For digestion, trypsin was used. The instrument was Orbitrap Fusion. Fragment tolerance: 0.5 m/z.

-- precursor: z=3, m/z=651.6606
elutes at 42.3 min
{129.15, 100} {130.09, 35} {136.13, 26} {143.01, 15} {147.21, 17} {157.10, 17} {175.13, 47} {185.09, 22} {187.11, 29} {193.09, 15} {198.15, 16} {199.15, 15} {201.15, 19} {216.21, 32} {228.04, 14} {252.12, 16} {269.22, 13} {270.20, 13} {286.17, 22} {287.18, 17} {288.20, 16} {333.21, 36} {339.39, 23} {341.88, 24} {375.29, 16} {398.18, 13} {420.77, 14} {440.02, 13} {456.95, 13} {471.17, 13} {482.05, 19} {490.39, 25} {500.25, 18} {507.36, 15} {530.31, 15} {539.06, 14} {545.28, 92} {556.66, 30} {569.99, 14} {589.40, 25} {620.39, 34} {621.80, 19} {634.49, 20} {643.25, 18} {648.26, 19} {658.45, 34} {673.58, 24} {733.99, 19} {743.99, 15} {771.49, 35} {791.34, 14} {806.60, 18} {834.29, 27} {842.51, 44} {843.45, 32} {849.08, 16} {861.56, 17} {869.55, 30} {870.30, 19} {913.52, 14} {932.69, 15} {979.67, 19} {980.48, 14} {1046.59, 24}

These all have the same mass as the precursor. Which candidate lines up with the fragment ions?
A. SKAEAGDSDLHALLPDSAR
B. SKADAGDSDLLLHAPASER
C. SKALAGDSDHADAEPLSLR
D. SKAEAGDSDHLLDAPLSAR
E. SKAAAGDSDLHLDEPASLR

The answer is A.

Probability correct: 0.99
Explained peaks: y1-H2O 157.10; y1 175.13; b2-H2O 198.15; b2 216.21; b3-H2O 269.22; y3 333.21; y9++ 490.39; y5 545.28; b11++ or y16+++ 556.66; b13++ or y12++ 648.26; y6 658.45; y14++ 733.99; y7 771.49; y8 842.51; y17++ 869.55; y9 979.67; y9 isotope 980.48